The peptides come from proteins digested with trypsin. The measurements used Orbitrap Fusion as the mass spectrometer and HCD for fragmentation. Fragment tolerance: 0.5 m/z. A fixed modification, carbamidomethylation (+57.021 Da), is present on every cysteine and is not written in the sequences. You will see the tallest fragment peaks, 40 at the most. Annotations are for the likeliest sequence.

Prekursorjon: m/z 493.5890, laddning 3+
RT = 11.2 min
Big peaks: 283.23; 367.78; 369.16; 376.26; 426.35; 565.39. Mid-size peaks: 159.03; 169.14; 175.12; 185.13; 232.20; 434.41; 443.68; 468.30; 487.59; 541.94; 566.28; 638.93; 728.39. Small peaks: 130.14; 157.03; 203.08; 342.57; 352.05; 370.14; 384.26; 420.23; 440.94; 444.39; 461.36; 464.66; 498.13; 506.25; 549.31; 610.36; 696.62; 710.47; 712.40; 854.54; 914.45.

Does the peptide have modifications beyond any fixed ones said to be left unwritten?
No reportable modification.

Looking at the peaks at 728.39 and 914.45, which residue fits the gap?
The spacing of 186.06 matches tryptophan (W), whose residue mass is 186.08.

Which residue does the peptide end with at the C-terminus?
Arginine (R).

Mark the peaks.
| m/z | ion |
|---|---|
| 159.03 | immonium W |
| 175.12 | y1 |
| 185.13 | b2-H2O or y3++ |
| 203.08 | b2 |
| 232.20 | y2 |
| 283.23 | y5++ |
| 369.16 | y3 |
| 370.14 | y3 isotope |
| 376.26 | y6++ |
| 426.35 | y11+++ |
| 464.66 | y12+++ |
| 468.30 | y4 |
| 487.59 | prec-H2O+++ |
| 506.25 | b9++ |
| 565.39 | y5 |
| 566.28 | y5 isotope |
| 610.36 | y10++ |
| 638.93 | y11++ |
| 696.62 | y12++ |
| 728.39 | b7 |
| 914.45 | b8 |

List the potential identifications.
SDGPKKDWPVHGR (almost certain, 99%)

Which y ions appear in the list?
y1, y2, y3, y4, y5, y6, y10, y11 and y12.

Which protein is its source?
Homospermidine synthase (KEC54_11670, A0AAX3WKM8), residues 2 to 14 (shared; other genes: 2).

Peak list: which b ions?
b2, b7, b8 and b9.

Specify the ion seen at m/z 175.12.
That's y1 at m/z 175.12, in other words the last residue (R), charge 1+.